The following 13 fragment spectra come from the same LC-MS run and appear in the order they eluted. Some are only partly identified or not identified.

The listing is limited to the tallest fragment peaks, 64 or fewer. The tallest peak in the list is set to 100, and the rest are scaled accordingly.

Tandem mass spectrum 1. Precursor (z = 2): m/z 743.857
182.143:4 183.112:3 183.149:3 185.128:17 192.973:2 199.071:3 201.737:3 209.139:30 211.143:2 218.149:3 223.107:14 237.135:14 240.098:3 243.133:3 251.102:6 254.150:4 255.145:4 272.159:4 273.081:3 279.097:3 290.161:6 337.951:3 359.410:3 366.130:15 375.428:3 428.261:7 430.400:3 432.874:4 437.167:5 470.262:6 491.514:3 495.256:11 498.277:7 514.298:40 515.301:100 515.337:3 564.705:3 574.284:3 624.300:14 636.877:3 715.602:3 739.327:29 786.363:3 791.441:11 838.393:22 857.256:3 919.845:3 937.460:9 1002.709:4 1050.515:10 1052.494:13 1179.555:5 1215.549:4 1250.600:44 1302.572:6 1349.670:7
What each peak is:
| m/z | ion |
|---|---|
| 218.15 | y2 |
| 495.26 | y5 |
| 624.30 | y6 |
| 739.33 | y7 |
| 838.39 | y8 |
| 937.46 | y9 |
| 1052.49 | y10 |
| 1215.55 | y11 |
| 1302.57 | y12 |
| 185.13 | b2 |
| 272.16 | b3 |
| 254.15 | b3-H2O |
| 366.13 | int. SYD |
| 437.17 | int. ASYD |
Match: LASYDVVN(+0.98)EGGYAK (prob. 99%)
Mods: deamidation on N8
Taxon: Chlorobaculum tepidum
Observed mass: 1485.699 Da
Order taken from the database: L1-A2, G10-Y12, A13-K14

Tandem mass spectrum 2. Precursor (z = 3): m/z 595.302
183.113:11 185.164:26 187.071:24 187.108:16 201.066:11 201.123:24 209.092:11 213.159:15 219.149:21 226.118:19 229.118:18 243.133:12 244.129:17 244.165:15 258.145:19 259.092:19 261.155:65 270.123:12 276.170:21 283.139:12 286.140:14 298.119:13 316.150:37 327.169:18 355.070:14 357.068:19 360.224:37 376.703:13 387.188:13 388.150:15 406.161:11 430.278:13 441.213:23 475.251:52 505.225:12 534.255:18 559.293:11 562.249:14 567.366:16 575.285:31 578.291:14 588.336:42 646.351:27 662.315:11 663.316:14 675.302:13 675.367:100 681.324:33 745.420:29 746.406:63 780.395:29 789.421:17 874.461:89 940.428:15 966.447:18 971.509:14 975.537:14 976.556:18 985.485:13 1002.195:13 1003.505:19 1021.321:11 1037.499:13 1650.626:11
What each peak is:
| m/z | ion |
|---|---|
| 261.16 | y2 |
| 360.22 | y3 |
| 475.25 | y4 |
| 588.34 | y5 |
| 675.37 | y6 |
| 746.41 | y7 |
| 874.46 | y9 |
| 1003.51 | y10 |
| 276.17 | b2 |
| 534.26 | b4 |
| 681.32 | b5 |
| 780.40 | b6 |
| 966.45 | b8 |
| 1037.50 | b9 |
| 244.13 | y2-NH3 |
| 985.49 | y10-H2O |
| 663.32 | b5-H2O |
| 183.11 | int. SI-H2O |
| 187.07 | int. EG |
| 201.12 | int. SI |
| 229.12 | int. VE |
| 258.15 | int. KE |
| 259.09 | int. EE |
| 286.14 | int. VEG |
| 316.15 | int. SID |
| 387.19 | int. KEE |
| 388.15 | int. EEF-H2O |
| 406.16 | int. EEF |
| 505.23 | int. EEFV |
Match: FKEEFVEGAASIDVNK picked at isotope +1 (prob. 99%)
Mods: none
Taxon: Chlorobaculum tepidum
Observed mass: 1782.884 Da (M+1 peak)
Order taken from the database: F1-K2, N15-K16

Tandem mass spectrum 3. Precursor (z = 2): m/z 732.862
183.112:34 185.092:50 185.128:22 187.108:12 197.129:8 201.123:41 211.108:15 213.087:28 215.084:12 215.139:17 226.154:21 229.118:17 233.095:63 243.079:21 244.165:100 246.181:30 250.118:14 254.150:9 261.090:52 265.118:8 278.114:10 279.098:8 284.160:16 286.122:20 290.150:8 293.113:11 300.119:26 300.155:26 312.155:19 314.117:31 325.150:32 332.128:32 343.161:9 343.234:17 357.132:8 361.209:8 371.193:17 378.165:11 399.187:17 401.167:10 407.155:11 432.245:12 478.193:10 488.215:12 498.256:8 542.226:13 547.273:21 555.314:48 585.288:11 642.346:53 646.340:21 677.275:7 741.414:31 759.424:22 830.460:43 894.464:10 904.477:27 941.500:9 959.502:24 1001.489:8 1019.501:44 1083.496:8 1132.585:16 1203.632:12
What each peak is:
| m/z | ion |
|---|---|
| 244.17 | y2 |
| 343.23 | y3 |
| 555.31 | y5 |
| 642.35 | y6 |
| 741.41 | y7 |
| 904.48 | y8 |
| 1019.50 | y9 |
| 1132.59 | y10 |
| 1203.63 | y11 |
| 261.09 | b2 |
| 332.13 | b3 |
| 226.15 | y2-H2O |
| 1001.49 | y9-H2O |
| 243.08 | b2-H2O |
| 314.12 | b3-H2O |
| 542.23 | b5-H2O |
| 233.10 | a2 |
| 185.09 | int. SP |
| 185.13 | int. AL |
| 187.11 | int. VS |
| 197.13 | int. VP |
| 201.12 | int. LD-CO |
| 213.09 | int. PD |
| 229.12 | int. LD |
| 279.10 | int. DY |
| 284.16 | int. VSP |
| 300.12 | int. SPD |
| 300.16 | int. ALD |
| 312.16 | int. PDV |
| 378.17 | int. DYV |
| 399.19 | int. VSPD |
Match: EMALDYVSPDVPK picked at isotope +1 (prob. 99%)
Mods: none
Taxon: Chlorobaculum tepidum
Observed mass: 1463.709 Da (M+1 peak)
Order taken from the database: E1-M2, P9-D10, P12-K13

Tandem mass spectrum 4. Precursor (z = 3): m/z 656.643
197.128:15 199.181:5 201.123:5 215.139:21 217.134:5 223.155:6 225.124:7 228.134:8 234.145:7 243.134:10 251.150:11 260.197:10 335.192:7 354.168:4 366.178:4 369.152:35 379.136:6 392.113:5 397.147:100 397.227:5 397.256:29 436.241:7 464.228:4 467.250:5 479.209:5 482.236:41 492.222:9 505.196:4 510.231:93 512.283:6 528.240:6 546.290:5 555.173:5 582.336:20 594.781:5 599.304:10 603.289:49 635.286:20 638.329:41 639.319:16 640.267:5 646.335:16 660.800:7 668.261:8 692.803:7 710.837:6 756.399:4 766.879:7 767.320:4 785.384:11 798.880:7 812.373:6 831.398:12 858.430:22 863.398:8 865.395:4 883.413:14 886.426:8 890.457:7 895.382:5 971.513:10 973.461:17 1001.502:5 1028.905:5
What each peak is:
| m/z | ion |
|---|---|
| 234.15 | y2 |
| 335.19 | y3 |
| 436.24 | y4 |
| 599.30 | y5 |
| 785.38 | y6 |
| 886.43 | y7 |
| 973.46 | y8 |
| 505.20 | b4 |
| 668.26 | b5 |
| 767.32 | b6 |
| 895.38 | b8 |
| 197.13 | b2-CH4SO |
| 640.27 | a5 |
Match: IM(+15.99)DEYVAGVSTWYTTSK picked at isotope +1 (prob. 90%)
Mods: oxidation on M2
Taxon: Chlorobaculum tepidum
Observed mass: 1966.907 Da (M+1 peak)
Order taken from the database: I1-E4, A7-G8, S16-K17

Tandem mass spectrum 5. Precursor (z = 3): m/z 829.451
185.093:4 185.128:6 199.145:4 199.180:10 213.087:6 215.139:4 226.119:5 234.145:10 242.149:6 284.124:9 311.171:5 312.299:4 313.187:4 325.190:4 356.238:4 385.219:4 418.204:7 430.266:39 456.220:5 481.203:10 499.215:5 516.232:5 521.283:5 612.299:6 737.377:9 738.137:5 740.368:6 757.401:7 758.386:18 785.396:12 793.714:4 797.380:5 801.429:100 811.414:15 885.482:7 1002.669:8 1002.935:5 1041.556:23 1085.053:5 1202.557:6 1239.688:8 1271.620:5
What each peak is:
| m/z | ion |
|---|---|
| 234.15 | y2 |
| 430.27 | y4 |
| 1041.56 | y10 |
| 521.28 | y10²⁺ |
| 885.48 | b9-H2O |
| 199.18 | a2 |
| 284.12 | int. PDA |
| 313.19 | int. IQA |
| 325.19 | int. GGLP |
| 499.22 | int. PDANT |
| 612.30 | int. PDANTI |
Match: IIQAGGYISINSGGLPDANTIPVSK picked at isotope +1 (prob. 60%); alternatively anything else (prob. 40%)
Observed mass: 2485.331 Da (M+1 peak)

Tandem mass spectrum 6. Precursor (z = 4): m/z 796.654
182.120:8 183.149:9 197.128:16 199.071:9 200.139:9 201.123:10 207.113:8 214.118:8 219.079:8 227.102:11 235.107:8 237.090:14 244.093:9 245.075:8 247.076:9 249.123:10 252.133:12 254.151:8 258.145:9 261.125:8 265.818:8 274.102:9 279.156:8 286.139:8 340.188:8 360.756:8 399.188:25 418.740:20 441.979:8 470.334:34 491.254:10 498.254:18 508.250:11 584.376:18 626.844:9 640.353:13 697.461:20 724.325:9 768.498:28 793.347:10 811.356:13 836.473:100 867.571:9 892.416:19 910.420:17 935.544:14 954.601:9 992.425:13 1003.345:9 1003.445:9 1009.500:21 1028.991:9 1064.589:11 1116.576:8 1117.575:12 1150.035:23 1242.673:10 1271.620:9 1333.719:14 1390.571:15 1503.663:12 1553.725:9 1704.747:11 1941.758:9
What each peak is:
| m/z | ion |
|---|---|
| 470.33 | y4 |
| 584.38 | y5 |
| 697.46 | y6 |
| 768.50 | y7 |
| 867.57 | y8 |
| 954.60 | y9 |
| 724.33 | b7 |
| 811.36 | b8 |
| 910.42 | b9 |
| 1009.50 | b10 |
| 1553.73 | b16 |
| 793.35 | b8-H2O |
| 892.42 | b9-H2O |
| 1150.04 | b23-NH3²⁺ |
| 258.15 | int. ASV |
| 274.10 | int. DAS |
Match: GTELHDASVVGDTVGDPFKDTSSVALNPIIK picked at isotope +1 (prob. 90%)
Mods: none
Taxon: Chlorobaculum tepidum
Observed mass: 3182.587 Da (M+1 peak)
Order taken from the database: G1-A7, G11-D16, P17-S22, P28-K31

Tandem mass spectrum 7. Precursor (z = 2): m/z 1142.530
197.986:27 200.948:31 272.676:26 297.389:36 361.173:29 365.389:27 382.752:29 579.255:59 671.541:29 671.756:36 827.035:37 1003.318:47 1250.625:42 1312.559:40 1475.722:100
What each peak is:
| m/z | ion |
|---|---|
| 579.26 | y5 |
| 1250.63 | y12 |
| 1475.72 | y14 |
Match: VLGFEDM(+15.99)PQSGDVLTVMASDR picked at isotope +1 (prob. 60%); alternatively anything else (prob. 40%)
Observed mass: 2283.045 Da (M+1 peak)

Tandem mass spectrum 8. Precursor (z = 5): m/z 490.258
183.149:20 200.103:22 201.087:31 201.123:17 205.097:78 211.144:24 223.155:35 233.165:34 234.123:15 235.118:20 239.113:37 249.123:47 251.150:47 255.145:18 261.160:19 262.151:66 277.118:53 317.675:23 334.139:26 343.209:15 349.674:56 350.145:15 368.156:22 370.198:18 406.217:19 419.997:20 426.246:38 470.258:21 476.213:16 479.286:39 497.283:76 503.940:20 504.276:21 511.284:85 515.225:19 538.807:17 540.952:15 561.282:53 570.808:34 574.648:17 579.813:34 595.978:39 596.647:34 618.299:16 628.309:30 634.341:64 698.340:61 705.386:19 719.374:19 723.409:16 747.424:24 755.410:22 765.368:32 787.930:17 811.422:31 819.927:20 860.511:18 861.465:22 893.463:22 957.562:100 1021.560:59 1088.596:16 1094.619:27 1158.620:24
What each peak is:
| m/z | ion |
|---|---|
| 343.21 | y3 |
| 561.28 | y5 |
| 698.34 | y6 |
| 349.67 | y6²⁺ |
| 811.42 | y7 |
| 406.22 | y7²⁺ |
| 1021.56 | y9 |
| 511.28 | y9²⁺ |
| 1158.62 | y10 |
| 579.81 | y10²⁺ |
| 470.26 | y12³⁺ |
| 755.41 | y13²⁺ |
| 503.94 | y13³⁺ |
| 819.93 | y14²⁺ |
| 893.46 | y15²⁺ |
| 595.98 | y15³⁺ |
| 200.10 | b3 |
| 476.21 | b5 |
| 255.15 | y2-NH3 |
| 426.25 | y4-CH4SO |
| 497.28 | y5-CH4SO |
| 634.34 | y6-CH4SO |
| 317.68 | y6-CH4SO²⁺ |
| 747.42 | y7-CH4SO |
| 860.51 | y8-CH4SO |
| 957.56 | y9-CH4SO |
| 479.29 | y9-CH4SO²⁺ |
| 1094.62 | y10-CH4SO |
| 723.41 | y13-CH4SO²⁺ |
| 787.93 | y14-CH4SO²⁺ |
| 861.47 | y15-CH4SO²⁺ |
| 334.14 | int. GFE |
| 350.15 | int. ETH-H2O |
| 368.16 | int. ETH |
| 515.23 | int. FETH |
| 504.28 | y13³⁺+i |
Match: AAGFEALFETHIHPLLHAM(+15.99)APR picked at isotope +2 (prob. 99%)
Mods: oxidation on M19
Taxon: Chlorobaculum tepidum
Observed mass: 2446.254 Da (M+2 peak)
Order taken from the database: A1-G3, F4-E5, A6-L7, H11-I12, P14-L15, A18-M19, A20-R22

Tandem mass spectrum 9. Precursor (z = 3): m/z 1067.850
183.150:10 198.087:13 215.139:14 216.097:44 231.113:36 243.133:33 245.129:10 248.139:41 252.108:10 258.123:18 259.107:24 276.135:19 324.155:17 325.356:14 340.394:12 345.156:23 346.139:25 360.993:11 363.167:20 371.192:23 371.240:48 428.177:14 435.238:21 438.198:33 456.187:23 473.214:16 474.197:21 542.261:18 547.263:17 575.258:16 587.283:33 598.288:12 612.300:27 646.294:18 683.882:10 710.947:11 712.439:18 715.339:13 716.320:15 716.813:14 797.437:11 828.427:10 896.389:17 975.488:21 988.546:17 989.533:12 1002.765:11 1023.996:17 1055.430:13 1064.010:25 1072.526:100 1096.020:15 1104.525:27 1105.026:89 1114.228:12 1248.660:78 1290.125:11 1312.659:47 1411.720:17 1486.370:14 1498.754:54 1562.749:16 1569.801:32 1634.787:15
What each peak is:
| m/z | ion |
|---|---|
| 435.24 | y3 |
| 1312.66 | y10 |
| 1562.75 | y12 |
| 1104.53 | y18²⁺ |
| 276.14 | b2 |
| 363.17 | b3 |
| 371.24 | y3-CH4SO |
| 712.44 | y6-CH4SO |
| 988.55 | y8-CH4SO |
| 1248.66 | y10-CH4SO |
| 1411.72 | y11-CH4SO |
| 1498.75 | y12-CH4SO |
| 1569.80 | y13-CH4SO |
| 1072.53 | y18-CH4SO²⁺ |
| 1096.02 | y18-NH3²⁺ |
| 1290.13 | y21-H2O²⁺ |
| 258.12 | b2-H2O |
| 259.11 | b2-NH3 |
| 345.16 | b3-H2O |
| 346.14 | b3-NH3 |
| 473.21 | b4-H2O |
| 474.20 | b4-NH3 |
| 587.28 | b5-NH3 |
| 715.34 | b6-H2O |
| 716.32 | b6-NH3 |
| 828.43 | b7-H2O |
| 975.49 | b8-H2O |
| 248.14 | a2 |
| 324.16 | int. PPE |
| 371.19 | int. QLE |
| 438.20 | int. PPEN |
| 575.26 | int. PPENH |
| 646.29 | int. PPENHA |
| 1105.03 | y18²⁺+i |
Match: QFSQLEIFPPENHASYPYFEILDIM(+15.99)R picked at isotope +1 (prob. 45%); alternatively QFSQLEIFPPEN(+0.98)HASYPYFEILDIM(+15.99)R (prob. 15%); alternatively anything else (prob. 40%)
A deamidated peptide is hard to tell from a heavier isotope of the unmodified one.
Observed mass: 3200.528 Da (M+1 peak)

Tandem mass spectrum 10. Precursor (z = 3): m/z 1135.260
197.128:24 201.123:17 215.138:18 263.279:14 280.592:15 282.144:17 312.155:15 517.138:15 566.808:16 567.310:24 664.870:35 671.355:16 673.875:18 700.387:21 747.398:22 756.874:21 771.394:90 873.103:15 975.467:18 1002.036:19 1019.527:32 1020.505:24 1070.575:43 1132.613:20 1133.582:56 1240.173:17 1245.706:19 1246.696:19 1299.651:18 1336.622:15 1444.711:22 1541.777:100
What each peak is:
| m/z | ion |
|---|---|
| 747.40 | y6 |
| 1020.51 | y9 |
| 1133.58 | y10 |
| 1444.71 | y13 |
| 1541.78 | y14 |
| 771.39 | y14²⁺ |
| 1019.53 | b9 |
| 1132.61 | b10 |
| 566.81 | b10²⁺ |
| 1245.71 | b11 |
| 673.88 | b12²⁺ |
| 664.87 | b12-H2O²⁺ |
| 700.39 | b13-H2O²⁺ |
| 201.12 | a2 |
| 197.13 | int. PV |
| 215.14 | int. LT |
| 312.16 | int. PVD |
| 567.31 | b10²⁺+i |
Match: DIIQNHGLQLLTAIAMEPPVDLSADSIRDEK picked at isotope +1 (prob. 90%)
Mods: none
Taxon: Chlorobaculum tepidum
Observed mass: 3402.758 Da (M+1 peak)
Order taken from the database: D1-Q9, A13-E17, P19-D21, S23-D25, S26-K31

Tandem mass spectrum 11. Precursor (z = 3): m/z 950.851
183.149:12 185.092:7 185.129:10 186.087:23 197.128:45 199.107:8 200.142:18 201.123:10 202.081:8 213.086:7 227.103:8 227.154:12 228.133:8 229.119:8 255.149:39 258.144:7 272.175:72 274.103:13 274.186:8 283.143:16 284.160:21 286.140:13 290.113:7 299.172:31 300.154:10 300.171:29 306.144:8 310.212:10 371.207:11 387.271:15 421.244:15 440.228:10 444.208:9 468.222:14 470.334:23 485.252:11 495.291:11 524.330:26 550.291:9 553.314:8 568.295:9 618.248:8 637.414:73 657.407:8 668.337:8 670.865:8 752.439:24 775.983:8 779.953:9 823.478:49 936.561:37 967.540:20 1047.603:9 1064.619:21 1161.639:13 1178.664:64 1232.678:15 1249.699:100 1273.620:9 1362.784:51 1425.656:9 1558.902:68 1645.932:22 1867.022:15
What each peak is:
| m/z | ion |
|---|---|
| 274.19 | y2 |
| 387.27 | y3 |
| 524.33 | y4 |
| 637.41 | y5 |
| 752.44 | y6 |
| 823.48 | y7 |
| 936.56 | y8 |
| 1064.62 | y9 |
| 1178.66 | y10 |
| 1249.70 | y11 |
| 1362.78 | y12 |
| 1558.90 | y14 |
| 779.95 | y14²⁺ |
| 1645.93 | y15 |
| 300.17 | b2 |
| 371.21 | b3 |
| 485.25 | b4 |
| 1047.60 | y9-NH3 |
| 1161.64 | y10-NH3 |
| 1232.68 | y11-NH3 |
| 468.22 | b4-NH3 |
| 668.34 | b6-NH3 |
| 1273.62 | b12-H2O |
| 272.18 | a2 |
| 185.09 | int. SP |
| 185.13 | int. LA |
| 186.09 | int. AN |
| 197.13 | int. PV |
| 201.12 | int. LS |
| 228.13 | int. NL |
| 229.12 | int. DL |
| 274.10 | int. SAD |
| 284.16 | int. SPV |
| 286.14 | int. DLG |
| 299.17 | int. LAN |
| 300.15 | int. ADL |
| 310.21 | int. PVI |
| 495.29 | int. PVIAN |
Match: WLANLSADLGYSPVIANQLADLHLVR picked at isotope +1 (prob. 99%)
Mods: none
Taxon: Chlorobaculum tepidum
Observed mass: 2849.531 Da (M+1 peak)
Order taken from the database: W1-L2, L5-Y11, P13-V14, V25-R26

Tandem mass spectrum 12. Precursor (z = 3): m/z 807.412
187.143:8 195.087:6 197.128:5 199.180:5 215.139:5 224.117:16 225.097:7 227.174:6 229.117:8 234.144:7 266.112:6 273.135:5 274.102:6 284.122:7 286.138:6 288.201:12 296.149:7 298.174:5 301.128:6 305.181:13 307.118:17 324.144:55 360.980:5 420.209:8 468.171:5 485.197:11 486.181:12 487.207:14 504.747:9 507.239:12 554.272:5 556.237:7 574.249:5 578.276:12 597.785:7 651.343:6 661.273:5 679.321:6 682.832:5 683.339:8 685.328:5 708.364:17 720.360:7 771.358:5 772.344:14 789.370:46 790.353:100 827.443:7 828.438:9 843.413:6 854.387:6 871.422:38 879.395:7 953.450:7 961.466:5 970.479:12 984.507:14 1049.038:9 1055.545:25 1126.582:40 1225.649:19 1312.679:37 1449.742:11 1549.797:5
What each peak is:
| m/z | ion |
|---|---|
| 288.20 | y2 |
| 651.34 | y5 |
| 708.36 | y6 |
| 984.51 | y8 |
| 1055.55 | y9 |
| 1126.58 | y10 |
| 1225.65 | y11 |
| 1312.68 | y12 |
| 1449.74 | y13 |
| 324.14 | b2 |
| 487.21 | b3 |
| 772.34 | b6 |
| 970.48 | b8 |
| 554.27 | b9²⁺ |
| 597.79 | b10²⁺ |
| 682.83 | b12²⁺ |
| 296.15 | a2 |
| 225.10 | int. HS |
| 229.12 | int. VE |
| 273.14 | int. HY-CO |
| 286.14 | int. VEG |
| 301.13 | int. HY |
| 683.34 | b12²⁺+i |
Match: WHYVEGVVHSVAALYGFSEIR picked at isotope +1 (prob. 99%)
Mods: none
Taxon: Chlorobaculum tepidum
Observed mass: 2419.214 Da (M+1 peak)
Order taken from the database: W1-H2, V4-G6, L14-Y15, F17-E19, I20-R21

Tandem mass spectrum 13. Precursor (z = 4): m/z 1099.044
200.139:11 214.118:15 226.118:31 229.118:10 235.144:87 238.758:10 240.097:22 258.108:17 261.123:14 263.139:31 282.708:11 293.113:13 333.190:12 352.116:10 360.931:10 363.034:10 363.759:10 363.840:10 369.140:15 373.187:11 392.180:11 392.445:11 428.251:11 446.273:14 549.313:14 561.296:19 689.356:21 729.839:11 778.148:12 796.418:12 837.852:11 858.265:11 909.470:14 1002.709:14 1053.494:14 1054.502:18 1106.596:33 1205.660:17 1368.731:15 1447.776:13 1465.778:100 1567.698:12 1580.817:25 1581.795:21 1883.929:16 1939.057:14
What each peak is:
| m/z | ion |
|---|---|
| 549.31 | y4 |
| 1106.60 | y9 |
| 1205.66 | y10 |
| 1368.73 | y11 |
| 1465.78 | y12 |
| 1580.82 | y13 |
| 263.14 | b2 |
| 392.18 | b3 |
| 1447.78 | y12-H2O |
| 235.14 | a2 |
| 200.14 | int. KA |
| 229.12 | int. ID |
| 240.10 | int. EQ-H2O |
| 258.11 | int. EQ |
| 261.12 | int. PY |
| 293.11 | int. YE |
| 428.25 | int. DKAI |
Match: VYEQEEIDVEAIIREYEEFDKAIDPYVTNTQLFLNR picked at isotope +1 (prob. 60%); alternatively anything else (prob. 40%)
Observed mass: 4392.147 Da (M+1 peak)

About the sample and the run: This one is from Chlorobaculum tepidum TLS. Label-free proteomics of the green sulfur bacterium Chlorobaculum tepidum at different metabolic states: sulfur production (10 h), start (20 h) and end (40 h) of sulfur consumption after incubation. Whole cell lysates and purified extracellular sulfur globules were analysed. Sample conditions: material: whole cell lysate; time: 20 hours post incubation. Protease for the digest: trypsin. Ions fragmented via HCD.